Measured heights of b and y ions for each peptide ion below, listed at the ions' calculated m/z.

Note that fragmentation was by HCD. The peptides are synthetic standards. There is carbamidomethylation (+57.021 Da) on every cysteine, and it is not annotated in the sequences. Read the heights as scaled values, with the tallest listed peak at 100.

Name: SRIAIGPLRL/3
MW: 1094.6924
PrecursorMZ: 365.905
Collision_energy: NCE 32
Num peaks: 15
132.102 3 y(1)
214.634 1 b(4)++
244.140 21 b(2)
249.674 28 y(4)++
271.176 5 b(5)++
278.184 4 y(5)++
288.203 15 y(2)
357.224 22 b(3)
401.287 45 y(3)
428.262 100 b(4)
498.340 39 y(4)
541.346 7 b(5)
555.361 71 y(5)
598.367 10 b(6)
668.445 4 y(6)

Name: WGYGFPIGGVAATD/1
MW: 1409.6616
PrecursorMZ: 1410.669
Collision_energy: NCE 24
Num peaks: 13
590.278 3 y(7)
611.261 4 b(5)
800.415 100 y(9)
821.398 31 b(7)
878.420 10 b(8)
935.441 8 b(9)
947.483 10 y(10)
1004.505 14 y(11)
1034.509 37 b(10)
1105.547 26 b(11)
1167.568 10 y(12)
1176.584 32 b(12)
1277.631 24 b(13)

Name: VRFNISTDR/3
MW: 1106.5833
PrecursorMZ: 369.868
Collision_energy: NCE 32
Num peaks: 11
175.119 49 y(1)
256.177 13 b(2)
259.148 2 b(4)++
290.146 11 y(2)
391.194 39 y(3)
403.245 8 b(3)
478.226 71 y(4)
504.765 2 y(8)++
517.288 100 b(4)
591.310 3 y(5)
630.372 6 b(5)